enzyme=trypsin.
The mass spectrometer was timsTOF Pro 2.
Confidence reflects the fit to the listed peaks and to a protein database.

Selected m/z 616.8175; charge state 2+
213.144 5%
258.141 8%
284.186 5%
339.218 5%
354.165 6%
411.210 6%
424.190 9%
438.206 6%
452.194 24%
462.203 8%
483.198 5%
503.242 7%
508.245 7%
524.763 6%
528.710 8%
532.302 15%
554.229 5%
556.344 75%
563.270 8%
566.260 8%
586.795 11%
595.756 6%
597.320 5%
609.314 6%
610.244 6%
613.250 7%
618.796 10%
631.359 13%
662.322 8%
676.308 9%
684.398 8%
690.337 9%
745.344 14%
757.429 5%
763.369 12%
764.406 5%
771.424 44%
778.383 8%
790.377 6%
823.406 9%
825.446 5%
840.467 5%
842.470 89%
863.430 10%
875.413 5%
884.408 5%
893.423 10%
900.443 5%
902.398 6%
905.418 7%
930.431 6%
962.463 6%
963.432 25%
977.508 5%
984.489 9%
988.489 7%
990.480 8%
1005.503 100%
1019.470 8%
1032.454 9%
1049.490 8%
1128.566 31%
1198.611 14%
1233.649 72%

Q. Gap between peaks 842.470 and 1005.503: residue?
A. Measured gap 163.033 versus residue mass 163.030: a match to methionine (M) with dioxidation.

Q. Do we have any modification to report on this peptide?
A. Yes, this peptide has dioxidation on M3.

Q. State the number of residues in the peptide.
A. 11 residues long.

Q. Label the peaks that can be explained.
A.
556.344,y5+
684.398,y6+ +Q
771.424,y7+ +S
842.470,y8+ +A
1005.503,y9+ +M[+31.9898]
462.203,b4+
902.398,b8+
825.446,y8-NH3+
988.489,y9-NH3+
884.408,b8-H2O+

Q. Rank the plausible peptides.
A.
1. NLM[+31.9898]ASQPQLAK (90%)

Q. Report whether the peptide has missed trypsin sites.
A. No, none.

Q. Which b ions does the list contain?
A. b4 and b8.

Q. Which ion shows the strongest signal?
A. At m/z 1005.503: y9+, corresponding to the last 9 residues (MASQPQLAK), charge 1+.

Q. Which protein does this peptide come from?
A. Plakophilin-1 (PKP1, Q13835), residues 667 to 677.